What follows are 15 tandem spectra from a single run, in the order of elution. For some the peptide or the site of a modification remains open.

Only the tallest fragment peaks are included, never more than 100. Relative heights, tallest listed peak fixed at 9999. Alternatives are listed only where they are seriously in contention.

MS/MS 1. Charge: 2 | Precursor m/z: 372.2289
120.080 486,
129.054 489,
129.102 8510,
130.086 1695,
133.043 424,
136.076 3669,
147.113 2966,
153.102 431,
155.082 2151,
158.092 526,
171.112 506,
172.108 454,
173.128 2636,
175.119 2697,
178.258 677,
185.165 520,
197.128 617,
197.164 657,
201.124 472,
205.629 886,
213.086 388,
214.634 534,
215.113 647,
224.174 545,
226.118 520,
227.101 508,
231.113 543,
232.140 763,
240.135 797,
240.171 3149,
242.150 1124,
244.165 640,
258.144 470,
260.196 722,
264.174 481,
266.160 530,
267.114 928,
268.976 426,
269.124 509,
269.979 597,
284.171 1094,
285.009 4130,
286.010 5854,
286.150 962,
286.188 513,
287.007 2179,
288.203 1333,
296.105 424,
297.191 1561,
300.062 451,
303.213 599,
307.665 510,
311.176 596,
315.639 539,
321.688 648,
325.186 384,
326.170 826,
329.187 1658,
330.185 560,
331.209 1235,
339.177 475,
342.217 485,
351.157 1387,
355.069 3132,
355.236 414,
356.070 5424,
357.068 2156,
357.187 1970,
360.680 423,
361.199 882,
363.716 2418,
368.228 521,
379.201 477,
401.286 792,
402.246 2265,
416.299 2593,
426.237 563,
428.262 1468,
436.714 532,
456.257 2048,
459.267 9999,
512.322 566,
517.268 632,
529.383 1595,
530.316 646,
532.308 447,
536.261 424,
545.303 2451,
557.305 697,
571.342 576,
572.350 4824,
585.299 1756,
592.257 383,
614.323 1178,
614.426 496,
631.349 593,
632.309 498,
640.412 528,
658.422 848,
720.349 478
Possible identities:
  (+43.01)-KIGAVGR [80%]
  K(+43.01)IGAVGR [10%]
The site of the modification is ambiguous.
Observed mass: 742.443 Da
Interpreted peaks, assuming the first:
| m/z | ion |
|---|---|
| 158.092 | y1-NH3 |
| 172.108 | b1 |
| 175.119 | y1 |
| 215.113 | y2-NH3 |
| 232.140 | y2 |
| 242.150 | internal IGA |
| 325.186 | b3-NH3 |
| 331.209 | y3 |
| 342.217 | b3 |
| 363.716 | precursor-NH3^2 |
| 402.246 | y4 |
| 459.267 | y5 |
| 512.322 | b5 |
| 572.350 | y6 |

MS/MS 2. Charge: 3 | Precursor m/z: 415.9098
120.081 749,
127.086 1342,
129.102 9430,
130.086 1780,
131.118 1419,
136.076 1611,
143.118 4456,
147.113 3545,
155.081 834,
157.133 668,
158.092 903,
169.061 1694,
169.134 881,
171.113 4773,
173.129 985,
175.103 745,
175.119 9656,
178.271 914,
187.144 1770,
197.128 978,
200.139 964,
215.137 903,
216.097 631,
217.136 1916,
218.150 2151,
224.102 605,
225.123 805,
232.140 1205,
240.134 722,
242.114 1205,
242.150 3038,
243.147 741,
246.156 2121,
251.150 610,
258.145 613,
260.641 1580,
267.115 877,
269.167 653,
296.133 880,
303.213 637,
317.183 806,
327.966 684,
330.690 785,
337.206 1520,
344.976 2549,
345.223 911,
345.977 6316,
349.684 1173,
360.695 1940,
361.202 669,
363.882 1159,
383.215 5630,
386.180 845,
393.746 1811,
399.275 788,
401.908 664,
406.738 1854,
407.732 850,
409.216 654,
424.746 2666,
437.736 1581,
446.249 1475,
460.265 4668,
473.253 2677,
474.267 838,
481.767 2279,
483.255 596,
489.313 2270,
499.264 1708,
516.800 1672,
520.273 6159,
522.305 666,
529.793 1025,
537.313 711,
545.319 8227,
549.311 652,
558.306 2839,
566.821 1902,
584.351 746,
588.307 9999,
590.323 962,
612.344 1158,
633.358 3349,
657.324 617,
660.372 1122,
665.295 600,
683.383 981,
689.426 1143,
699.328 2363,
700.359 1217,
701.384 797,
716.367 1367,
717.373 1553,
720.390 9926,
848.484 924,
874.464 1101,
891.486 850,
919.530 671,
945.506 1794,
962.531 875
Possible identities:
  LGLAK(+43.01)SIHHAR [55%]
  (+43.01)-LGLAKSIHHAR [35%]
The site of the modification is ambiguous.
Observed mass: 1244.708 Da
Interpreted peaks, assuming the first:
| m/z | ion |
|---|---|
| 143.118 | a2 |
| 158.092 | y1-NH3 |
| 171.113 | b2 |
| 175.119 | y1 |
| 242.150 | internal GLA |
| 246.156 | y2 |
| 260.641 | y4^2 |
| 317.183 | y5^2 |
| 360.695 | y6^2 |
| 383.215 | y3 |
| 437.736 | y7-NH3^2 |
| 446.249 | y7^2 |
| 473.253 | y8-NH3^2 |
| 481.767 | y8^2 |
| 520.273 | y4 |
| 529.793 | y9-NH3^2 |
| 558.306 | y10-NH3^2 |
| 566.821 | y10^2 |
| 633.358 | y5 |
| 720.390 | y6 |
| 874.464 | y7-NH3 |
| 891.486 | y7 |
| 945.506 | y8-NH3 |
| 962.531 | y8 |

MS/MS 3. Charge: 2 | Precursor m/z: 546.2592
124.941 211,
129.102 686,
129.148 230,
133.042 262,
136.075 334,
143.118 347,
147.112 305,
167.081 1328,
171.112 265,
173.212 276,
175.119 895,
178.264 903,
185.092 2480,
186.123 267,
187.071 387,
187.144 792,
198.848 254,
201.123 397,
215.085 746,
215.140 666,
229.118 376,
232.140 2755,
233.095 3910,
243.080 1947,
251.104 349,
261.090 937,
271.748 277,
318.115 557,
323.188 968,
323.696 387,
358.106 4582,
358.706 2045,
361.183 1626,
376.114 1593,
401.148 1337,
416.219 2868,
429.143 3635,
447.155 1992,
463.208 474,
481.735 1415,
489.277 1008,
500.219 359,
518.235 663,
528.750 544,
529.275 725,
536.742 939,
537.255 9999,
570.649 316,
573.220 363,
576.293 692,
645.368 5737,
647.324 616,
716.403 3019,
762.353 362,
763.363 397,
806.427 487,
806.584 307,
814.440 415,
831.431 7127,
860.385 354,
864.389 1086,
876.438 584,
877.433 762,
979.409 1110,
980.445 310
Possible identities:
  EMDAVGKEGR [99%]
Error: -3.5 ppm
Cleavages seen: 8 of 9
Observed mass: 1090.504 Da
Cleavage: one end was not made by the enzyme
Interpreted peaks:
| m/z | ion |
|---|---|
| 143.118 | internal AV-CO |
| 171.112 | internal AV |
| 175.119 | y1 |
| 186.123 | internal GK |
| 187.071 | internal DA |
| 232.140 | y2 |
| 233.095 | a2 |
| 243.080 | b2-H2O |
| 261.090 | b2 |
| 323.188 | y6^2 |
| 358.106 | b3-H2O |
| 358.706 | y7^2 |
| 361.183 | y3 |
| 376.114 | b3 |
| 416.219 | y8^2 |
| 429.143 | b4-H2O |
| 447.155 | b4 |
| 481.735 | y9^2 |
| 489.277 | y4 |
| 529.275 | y5-NH3 |
| 537.255 | precursor-H2O^2 |
| 645.368 | y6 |
| 716.403 | y7 |
| 831.431 | y8 |
| 860.385 | b8 |

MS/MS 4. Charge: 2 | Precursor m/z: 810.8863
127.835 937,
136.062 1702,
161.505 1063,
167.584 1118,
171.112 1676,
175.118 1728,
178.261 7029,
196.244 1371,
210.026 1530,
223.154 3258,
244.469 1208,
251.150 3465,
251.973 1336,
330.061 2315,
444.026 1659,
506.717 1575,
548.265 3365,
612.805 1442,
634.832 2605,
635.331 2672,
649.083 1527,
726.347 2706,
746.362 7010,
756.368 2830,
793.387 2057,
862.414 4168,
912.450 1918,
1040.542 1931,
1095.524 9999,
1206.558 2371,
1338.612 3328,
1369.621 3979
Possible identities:
  HLYEGSASESAEALR picked at isotope +1 [90%]
Cleavages seen: 3 of 14
Observed mass: 1619.758 Da (M+1 peak)
Interpreted peaks:
| m/z | ion |
|---|---|
| 175.118 | y1 |
| 223.154 | a2 |
| 251.150 | b2 |
| 1206.558 | y12 |
| 1369.621 | y13 |

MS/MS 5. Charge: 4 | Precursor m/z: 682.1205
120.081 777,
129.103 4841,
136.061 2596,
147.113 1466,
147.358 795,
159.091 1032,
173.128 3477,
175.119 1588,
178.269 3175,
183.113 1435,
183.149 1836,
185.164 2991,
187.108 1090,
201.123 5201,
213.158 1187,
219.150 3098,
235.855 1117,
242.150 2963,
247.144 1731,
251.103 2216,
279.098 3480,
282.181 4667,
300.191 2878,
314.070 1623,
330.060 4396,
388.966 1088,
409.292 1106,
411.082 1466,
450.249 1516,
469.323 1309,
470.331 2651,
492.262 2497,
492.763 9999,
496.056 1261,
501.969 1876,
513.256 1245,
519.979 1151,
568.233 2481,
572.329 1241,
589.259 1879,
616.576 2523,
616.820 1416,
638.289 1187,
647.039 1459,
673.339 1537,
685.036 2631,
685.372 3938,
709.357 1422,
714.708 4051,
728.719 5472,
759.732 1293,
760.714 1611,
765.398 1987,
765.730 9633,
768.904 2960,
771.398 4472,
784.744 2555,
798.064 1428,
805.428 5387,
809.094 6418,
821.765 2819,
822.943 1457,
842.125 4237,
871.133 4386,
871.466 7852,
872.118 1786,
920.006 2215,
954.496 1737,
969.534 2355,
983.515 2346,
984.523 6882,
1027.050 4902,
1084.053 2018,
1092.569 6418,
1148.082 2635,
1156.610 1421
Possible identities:
  LSVLQMDVTKPEQIKDAHSKVTEK picked at isotope +1 [90%]
Cleavages seen: 11 of 23
Observed mass: 2724.453 Da (M+1 peak)
Interpreted peaks:
| m/z | ion |
|---|---|
| 129.103 | y1-H2O |
| 147.113 | y1 |
| 173.128 | a2 |
| 183.113 | b2-H2O |
| 201.123 | b2 |
| 282.181 | b3-H2O |
| 300.191 | b3 |
| 450.249 | y8^2 |
| 685.036 | y18^3 |
| 685.372 | y18^3 iso1 |
| 728.719 | y19^3 |
| 771.398 | y20^3 |
| 805.428 | y14^2 |
| 809.094 | y21^3 |
| 842.125 | y22^3 |
| 871.133 | y23^3 |
| 871.466 | y23^3 iso1 |
| 920.006 | y16^2 |
| 969.534 | y17^2 |
| 1027.050 | y18^2 |
| 1084.053 | y19-NH3^2 |
| 1092.569 | y19^2 |
| 1148.082 | y20-NH3^2 |
| 1156.610 | y20^2 |

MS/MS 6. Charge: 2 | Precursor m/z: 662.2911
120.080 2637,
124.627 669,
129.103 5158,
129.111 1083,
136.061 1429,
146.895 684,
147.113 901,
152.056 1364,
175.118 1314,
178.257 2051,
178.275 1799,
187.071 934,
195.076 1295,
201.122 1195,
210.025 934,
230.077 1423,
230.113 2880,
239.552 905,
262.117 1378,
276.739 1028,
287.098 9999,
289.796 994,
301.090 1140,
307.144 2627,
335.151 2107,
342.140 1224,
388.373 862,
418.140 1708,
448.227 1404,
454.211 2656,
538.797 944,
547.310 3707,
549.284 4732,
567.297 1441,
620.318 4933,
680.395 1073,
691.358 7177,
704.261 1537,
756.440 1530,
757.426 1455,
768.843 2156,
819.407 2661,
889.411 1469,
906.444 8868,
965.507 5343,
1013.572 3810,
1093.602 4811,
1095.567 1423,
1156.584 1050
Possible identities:
  (+43.01)-GEGMSQAATIC(+57.02)R [90%]
Error: -2.3 ppm
Cleavages seen: 10 of 11
Observed mass: 1322.568 Da
Interpreted peaks:
| m/z | ion |
|---|---|
| 175.118 | y1 |
| 187.071 | internal EG |
| 230.077 | b2 |
| 287.098 | b3 |
| 335.151 | y2 |
| 418.140 | b4 |
| 448.227 | y3 |
| 549.284 | y4 |
| 620.318 | y5 |
| 691.358 | y6 |
| 704.261 | b7 |
| 819.407 | y7 |
| 889.411 | y8-NH3 |
| 906.444 | y8 |

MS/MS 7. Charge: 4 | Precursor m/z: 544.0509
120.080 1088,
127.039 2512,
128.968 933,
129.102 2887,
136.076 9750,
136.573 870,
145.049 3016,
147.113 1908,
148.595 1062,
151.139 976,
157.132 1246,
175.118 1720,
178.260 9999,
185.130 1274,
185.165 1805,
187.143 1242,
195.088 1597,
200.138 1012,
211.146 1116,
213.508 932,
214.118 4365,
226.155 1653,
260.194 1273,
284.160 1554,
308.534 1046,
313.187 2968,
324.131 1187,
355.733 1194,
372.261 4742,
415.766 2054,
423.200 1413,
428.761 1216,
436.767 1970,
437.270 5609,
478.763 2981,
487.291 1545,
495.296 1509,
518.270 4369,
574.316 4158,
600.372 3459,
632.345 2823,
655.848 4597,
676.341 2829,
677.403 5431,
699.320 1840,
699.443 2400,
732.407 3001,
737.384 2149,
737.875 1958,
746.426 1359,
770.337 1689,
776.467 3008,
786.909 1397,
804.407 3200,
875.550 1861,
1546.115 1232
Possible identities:
  GHEVTVLRPSAYYVLDPKK picked at isotope +1 [99%]
Cleavages seen: 10 of 18
Observed mass: 2172.174 Da (M+1 peak)
Interpreted peaks:
| m/z | ion |
|---|---|
| 129.102 | y1-H2O |
| 136.076 | immonium Y |
| 147.113 | y1 |
| 195.088 | b2 |
| 324.131 | b3 |
| 372.261 | y3 |
| 423.200 | b4 |
| 487.291 | y4 |
| 574.316 | b11^2 |
| 600.372 | y5 |
| 655.848 | b12^2 |
| 699.443 | y6 |
| 737.384 | b13^2 |
| 786.909 | b14^2 |

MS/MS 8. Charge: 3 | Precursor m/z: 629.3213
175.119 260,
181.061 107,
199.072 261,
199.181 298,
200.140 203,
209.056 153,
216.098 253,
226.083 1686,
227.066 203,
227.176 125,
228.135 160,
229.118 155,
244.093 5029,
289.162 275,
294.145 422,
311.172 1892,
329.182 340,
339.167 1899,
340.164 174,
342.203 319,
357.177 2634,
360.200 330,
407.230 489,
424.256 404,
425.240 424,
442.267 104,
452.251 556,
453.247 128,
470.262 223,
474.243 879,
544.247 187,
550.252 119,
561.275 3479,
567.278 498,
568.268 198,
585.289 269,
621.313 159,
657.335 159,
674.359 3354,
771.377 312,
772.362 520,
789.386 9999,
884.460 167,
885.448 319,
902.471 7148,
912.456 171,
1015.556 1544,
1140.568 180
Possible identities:
  ALDGLWHFRADLSNNR picked at isotope +1 [45%]
Observed mass: 1884.942 Da (M+1 peak)
Interpreted peaks:
| m/z | ion |
|---|---|
| 175.119 | y1 |
| 289.162 | y2 |
| 329.182 | a4 |
| 339.167 | b4-H2O |
| 357.177 | b4 |
| 442.267 | a5 |
| 452.251 | b5-H2O |
| 470.262 | b5 |
| 771.377 | y7-H2O |
| 772.362 | y7-NH3 |
| 789.386 | y7 |

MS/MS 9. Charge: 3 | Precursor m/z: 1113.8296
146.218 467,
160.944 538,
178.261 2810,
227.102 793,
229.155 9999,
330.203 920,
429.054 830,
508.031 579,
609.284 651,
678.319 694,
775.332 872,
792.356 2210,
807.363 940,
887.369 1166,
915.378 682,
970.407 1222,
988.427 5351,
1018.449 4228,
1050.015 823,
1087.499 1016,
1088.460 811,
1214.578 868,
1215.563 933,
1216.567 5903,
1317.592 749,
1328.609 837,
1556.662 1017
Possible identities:
  KFTDEGNPEPVNNNGYSC(+57.02)VPSDEKNSETPL picked at isotope +1 [85%]
Cleavages seen: 9 of 29
Observed mass: 3338.467 Da (M+1 peak)
Interpreted peaks:
| m/z | ion |
|---|---|
| 227.102 | internal PE |
| 229.155 | y2 |
| 330.203 | y3 |
| 678.319 | b6 |
| 775.332 | b7-NH3 |
| 792.356 | b7 |
| 807.363 | b15^2 |
| 1018.449 | b9 |
| 1214.578 | b11 |
| 1216.567 | y11 |
| 1328.609 | b12 |

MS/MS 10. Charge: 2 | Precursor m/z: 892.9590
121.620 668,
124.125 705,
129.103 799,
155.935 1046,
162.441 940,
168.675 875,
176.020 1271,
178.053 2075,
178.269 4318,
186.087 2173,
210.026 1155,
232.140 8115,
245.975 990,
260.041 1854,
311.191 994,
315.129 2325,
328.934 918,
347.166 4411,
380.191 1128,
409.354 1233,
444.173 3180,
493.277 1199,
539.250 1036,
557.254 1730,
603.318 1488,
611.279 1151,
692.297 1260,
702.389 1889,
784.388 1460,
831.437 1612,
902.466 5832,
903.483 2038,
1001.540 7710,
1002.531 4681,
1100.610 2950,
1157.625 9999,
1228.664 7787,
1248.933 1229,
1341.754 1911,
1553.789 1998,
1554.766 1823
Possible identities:
  ANEELAGVVAEVQKN(+0.98)GR [99%]
Error: -1.7 ppm
Cleavages seen: 13 of 16
Observed mass: 1783.903 Da
Interpreted peaks:
| m/z | ion |
|---|---|
| 186.087 | b2 |
| 232.140 | y2 |
| 315.129 | b3 |
| 347.166 | y3 |
| 444.173 | b4 |
| 539.250 | b5-H2O |
| 557.254 | b5 |
| 603.318 | y5 |
| 611.279 | b6-NH3 |
| 702.389 | y6 |
| 784.388 | b8 |
| 831.437 | y7 |
| 902.466 | y8 |
| 1001.540 | y9 |
| 1100.610 | y10 |
| 1157.625 | y11 |
| 1228.664 | y12 |
| 1341.754 | y13 |
| 1553.789 | b15 |

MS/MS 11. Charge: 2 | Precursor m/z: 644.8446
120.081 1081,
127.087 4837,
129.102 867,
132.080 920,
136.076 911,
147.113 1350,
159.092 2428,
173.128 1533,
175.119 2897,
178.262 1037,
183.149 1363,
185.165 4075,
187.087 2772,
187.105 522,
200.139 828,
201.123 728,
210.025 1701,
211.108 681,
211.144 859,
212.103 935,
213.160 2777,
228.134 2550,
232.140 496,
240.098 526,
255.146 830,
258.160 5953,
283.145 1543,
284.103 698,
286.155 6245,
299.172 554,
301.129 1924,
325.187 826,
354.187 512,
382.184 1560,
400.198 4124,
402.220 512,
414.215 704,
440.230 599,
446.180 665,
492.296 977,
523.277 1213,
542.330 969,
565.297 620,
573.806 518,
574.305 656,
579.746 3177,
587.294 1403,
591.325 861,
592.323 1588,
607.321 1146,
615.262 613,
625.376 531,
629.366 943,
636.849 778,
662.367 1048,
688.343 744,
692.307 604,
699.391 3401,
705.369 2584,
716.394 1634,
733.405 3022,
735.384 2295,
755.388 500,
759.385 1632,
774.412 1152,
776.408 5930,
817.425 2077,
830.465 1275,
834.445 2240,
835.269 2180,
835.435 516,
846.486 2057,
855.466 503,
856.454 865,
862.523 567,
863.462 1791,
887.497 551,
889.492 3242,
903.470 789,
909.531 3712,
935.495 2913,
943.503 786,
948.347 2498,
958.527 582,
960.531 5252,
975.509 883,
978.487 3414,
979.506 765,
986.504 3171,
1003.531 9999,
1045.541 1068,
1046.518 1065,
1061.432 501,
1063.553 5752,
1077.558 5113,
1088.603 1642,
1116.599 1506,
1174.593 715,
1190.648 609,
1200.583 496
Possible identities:
  VWNLANC(+57.02)K(+43.01)LK [90%]
Error: -0.9 ppm
Cleavages seen: 6 of 9
Observed mass: 1287.675 Da
Interpreted peaks:
| m/z | ion |
|---|---|
| 129.102 | y1-H2O |
| 147.113 | y1 |
| 159.092 | immonium W |
| 258.160 | a2 |
| 286.155 | b2 |
| 299.172 | internal NLA |
| 382.184 | b3-H2O |
| 400.198 | b3 |
| 414.215 | internal WNL |
| 446.180 | internal NC(+57.02)K(+43.01) |
| 574.305 | y4-NH3 |
| 591.325 | y4 |
| 688.343 | y5-NH3 |
| 705.369 | y5 |
| 759.385 | y6-NH3 |
| 776.408 | y6 |
| 889.492 | y7 |
| 986.504 | y8-NH3 |
| 1003.531 | y8 |

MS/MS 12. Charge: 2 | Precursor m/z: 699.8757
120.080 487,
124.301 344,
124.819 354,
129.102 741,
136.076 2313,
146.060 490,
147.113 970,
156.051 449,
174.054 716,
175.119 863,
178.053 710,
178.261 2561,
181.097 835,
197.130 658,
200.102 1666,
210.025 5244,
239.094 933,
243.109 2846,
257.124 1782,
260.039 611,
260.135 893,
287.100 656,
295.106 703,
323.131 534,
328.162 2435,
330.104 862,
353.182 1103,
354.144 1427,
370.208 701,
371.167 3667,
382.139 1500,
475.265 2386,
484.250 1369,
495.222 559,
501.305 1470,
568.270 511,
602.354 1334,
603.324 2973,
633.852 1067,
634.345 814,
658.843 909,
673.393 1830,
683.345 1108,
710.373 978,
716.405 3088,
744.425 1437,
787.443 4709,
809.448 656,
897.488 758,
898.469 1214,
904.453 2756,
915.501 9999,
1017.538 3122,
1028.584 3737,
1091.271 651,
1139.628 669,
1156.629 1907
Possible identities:
  (+43.01)-AQQIQALQSNVR [85%]
Error: -0.5 ppm
Cleavages seen: 8 of 11
Observed mass: 1397.737 Da
Interpreted peaks:
| m/z | ion |
|---|---|
| 175.119 | y1 |
| 200.102 | internal QA |
| 243.109 | b2 |
| 257.124 | internal QQ |
| 354.144 | b3-NH3 |
| 370.208 | internal QQI |
| 371.167 | b3 |
| 475.265 | y4 |
| 484.250 | b4 |
| 603.324 | y5 |
| 633.852 | y11-H2O^2 |
| 634.345 | y11-NH3^2 |
| 683.345 | b6 |
| 716.405 | y6 |
| 787.443 | y7 |
| 897.488 | y8-H2O |
| 898.469 | y8-NH3 |
| 915.501 | y8 |
| 1028.584 | y9 |

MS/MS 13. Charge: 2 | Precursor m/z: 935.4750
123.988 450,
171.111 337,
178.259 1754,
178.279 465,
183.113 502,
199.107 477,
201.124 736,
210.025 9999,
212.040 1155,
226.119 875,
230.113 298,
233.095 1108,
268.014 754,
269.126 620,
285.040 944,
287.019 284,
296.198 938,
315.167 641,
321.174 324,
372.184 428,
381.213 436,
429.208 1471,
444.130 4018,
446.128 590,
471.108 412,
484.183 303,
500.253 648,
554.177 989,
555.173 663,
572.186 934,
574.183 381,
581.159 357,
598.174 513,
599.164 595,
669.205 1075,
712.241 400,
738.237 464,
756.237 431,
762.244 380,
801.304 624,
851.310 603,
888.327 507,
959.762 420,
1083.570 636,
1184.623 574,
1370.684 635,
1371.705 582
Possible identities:
  (+43.01)-TVAGGAWTYNTTSAVTVK [40%]
Observed mass: 1868.935 Da
Interpreted peaks:
| m/z | ion |
|---|---|
| 226.119 | b2-H2O |
| 315.167 | b3 |
| 372.184 | b4 |
| 429.208 | b5 |
| 500.253 | b6 |
| 1083.570 | y10 |
| 1184.623 | y11 |
| 1370.684 | y12 |

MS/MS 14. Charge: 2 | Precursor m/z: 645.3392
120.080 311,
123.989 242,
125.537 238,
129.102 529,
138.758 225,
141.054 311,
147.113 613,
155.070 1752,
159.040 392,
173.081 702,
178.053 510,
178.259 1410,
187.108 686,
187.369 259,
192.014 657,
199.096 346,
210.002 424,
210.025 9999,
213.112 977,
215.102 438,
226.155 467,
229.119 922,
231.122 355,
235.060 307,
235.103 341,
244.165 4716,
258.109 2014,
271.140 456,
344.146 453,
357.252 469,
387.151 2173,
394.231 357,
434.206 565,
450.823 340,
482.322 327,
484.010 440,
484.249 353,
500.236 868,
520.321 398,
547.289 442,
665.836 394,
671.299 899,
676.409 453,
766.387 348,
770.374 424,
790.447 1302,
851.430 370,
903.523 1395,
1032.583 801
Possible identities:
  (+43.01)-DVELNGVYIPK [90%]
Error: -1.9 ppm
Cleavages seen: 10 of 10
Observed mass: 1288.664 Da
Interpreted peaks:
| m/z | ion |
|---|---|
| 129.102 | y1-H2O |
| 147.113 | y1 |
| 159.040 | b1 |
| 226.155 | y2-H2O |
| 244.165 | y2 |
| 258.109 | b2 |
| 271.140 | internal NGV |
| 357.252 | y3 |
| 387.151 | b3 |
| 434.206 | internal NGVY |
| 500.236 | b4 |
| 520.321 | y4 |
| 671.299 | b6 |
| 676.409 | y6 |
| 770.374 | b7 |
| 790.447 | y7 |
| 903.523 | y8 |
| 1032.583 | y9 |

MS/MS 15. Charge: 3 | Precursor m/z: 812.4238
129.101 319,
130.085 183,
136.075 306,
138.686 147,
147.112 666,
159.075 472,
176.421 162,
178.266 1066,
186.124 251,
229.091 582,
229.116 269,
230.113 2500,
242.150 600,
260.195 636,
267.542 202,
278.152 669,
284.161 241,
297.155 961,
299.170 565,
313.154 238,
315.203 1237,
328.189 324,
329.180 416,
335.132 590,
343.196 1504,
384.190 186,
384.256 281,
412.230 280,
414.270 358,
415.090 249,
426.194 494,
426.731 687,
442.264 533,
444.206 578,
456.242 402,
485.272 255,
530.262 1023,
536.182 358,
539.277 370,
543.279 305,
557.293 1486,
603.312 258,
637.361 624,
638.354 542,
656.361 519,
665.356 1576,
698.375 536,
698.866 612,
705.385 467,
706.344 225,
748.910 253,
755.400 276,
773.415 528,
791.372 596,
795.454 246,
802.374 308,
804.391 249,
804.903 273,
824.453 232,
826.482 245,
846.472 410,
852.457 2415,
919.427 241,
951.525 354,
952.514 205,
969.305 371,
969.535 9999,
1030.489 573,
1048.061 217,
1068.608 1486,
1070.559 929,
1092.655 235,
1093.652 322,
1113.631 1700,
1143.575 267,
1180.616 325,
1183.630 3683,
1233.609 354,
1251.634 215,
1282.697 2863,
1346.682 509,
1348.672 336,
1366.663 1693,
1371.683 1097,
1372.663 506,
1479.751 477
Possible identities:
  AGGLATTGDK(+43.01)DILDIVPTEIHQK [30%]
Observed mass: 2434.250 Da
Interpreted peaks:
| m/z | ion |
|---|---|
| 129.101 | y1-H2O |
| 130.085 | y1-NH3 |
| 147.112 | y1 |
| 299.170 | b4 |
| 412.230 | y3 |
| 426.731 | y7^2 |
| 638.354 | y11-NH3^2 |
| 755.400 | y6 |
| 846.472 | y14^2 |
| 852.457 | y7 |
| 951.525 | y8 |
| 1030.489 | b11 |
| 1143.575 | b12 |
| 1371.683 | b14 |

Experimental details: Source organism: Mus musculus. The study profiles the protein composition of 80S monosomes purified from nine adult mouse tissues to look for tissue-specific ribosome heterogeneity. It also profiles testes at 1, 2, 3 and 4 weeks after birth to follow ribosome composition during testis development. Conditions of this sample: material: liver; time: adult; extract: 80S ribosome (monosome) proteins. The peptides result from digestion with trypsin. Measured on Orbitrap Fusion Lumos (HCD).